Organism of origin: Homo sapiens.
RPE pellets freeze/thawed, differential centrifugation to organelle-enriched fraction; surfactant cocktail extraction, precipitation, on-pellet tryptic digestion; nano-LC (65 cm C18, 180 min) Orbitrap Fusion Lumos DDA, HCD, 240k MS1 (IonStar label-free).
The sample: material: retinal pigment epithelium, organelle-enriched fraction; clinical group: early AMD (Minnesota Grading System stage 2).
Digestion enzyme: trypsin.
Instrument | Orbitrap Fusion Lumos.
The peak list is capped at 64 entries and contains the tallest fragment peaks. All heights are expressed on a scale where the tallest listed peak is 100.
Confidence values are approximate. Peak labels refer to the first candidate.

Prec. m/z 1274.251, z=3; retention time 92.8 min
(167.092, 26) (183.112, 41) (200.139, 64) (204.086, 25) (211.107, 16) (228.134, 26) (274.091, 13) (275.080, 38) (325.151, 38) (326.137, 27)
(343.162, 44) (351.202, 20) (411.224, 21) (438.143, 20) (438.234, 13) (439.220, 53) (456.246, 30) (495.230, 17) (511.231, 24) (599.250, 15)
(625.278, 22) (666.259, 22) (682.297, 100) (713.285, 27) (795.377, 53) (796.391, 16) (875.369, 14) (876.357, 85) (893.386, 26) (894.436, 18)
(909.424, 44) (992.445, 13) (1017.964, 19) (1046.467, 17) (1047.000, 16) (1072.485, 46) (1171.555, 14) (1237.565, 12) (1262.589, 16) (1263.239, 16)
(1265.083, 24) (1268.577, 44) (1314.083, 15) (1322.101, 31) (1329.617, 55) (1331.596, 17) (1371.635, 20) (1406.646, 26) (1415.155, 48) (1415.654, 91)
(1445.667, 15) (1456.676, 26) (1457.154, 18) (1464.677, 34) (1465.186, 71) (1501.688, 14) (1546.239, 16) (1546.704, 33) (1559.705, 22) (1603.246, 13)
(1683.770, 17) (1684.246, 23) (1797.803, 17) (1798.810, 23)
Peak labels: 351.202 y3 | 511.231 y4 | 625.278 y5 | 682.297 y6 | 795.377 y7 | 909.424 y8 | 1072.485 y9 | 1171.555 y10 | 1329.617 y12 | 1017.964 y18++ | 1265.083 y23++ | 1322.101 y24++ | 1371.635 y25++ | 1415.155 y26++ | 1464.677 y27++ | 1546.239 y28++ | 1603.246 y29++ | 228.134 b2 | 343.162 b3 | 456.246 b4 | 893.386 b7 | 992.445 b8 | 1456.676 b26++ | 1406.646 y26-NH3++ | 211.107 b2-NH3 | 325.151 b3-H2O | 326.137 b3-NH3 | 438.234 b4-H2O | 439.220 b4-NH3 | 599.250 b5-NH3 | 713.285 b6-NH3 | 875.369 b7-H2O | 876.357 b7-NH3 | 1331.596 b12-H2O | 1237.565 b22-H2O++ | 200.139 a2 | 1268.577 precursor-NH3+++ | 275.080 int. C[+57.0215]N | 438.143 int. C[+57.0215]NY | 1415.654 y26++ isotope | 1465.186 y27++ isotope
Peptide: QVDLC[+57.0215]NYVSVNGATAH[+57.0215]PHIENDGTVYNIGNC[+57.0215]FGK
Conf.: 0.45
Next best: QVDLC[+57.0215]NYVSVNGATAHPH[+57.0215]IENDGTVYNIGNC[+57.0215]FGK, probability 0.25
The fragments leave the site open.
Precursor neutral mass: 3819.731 Da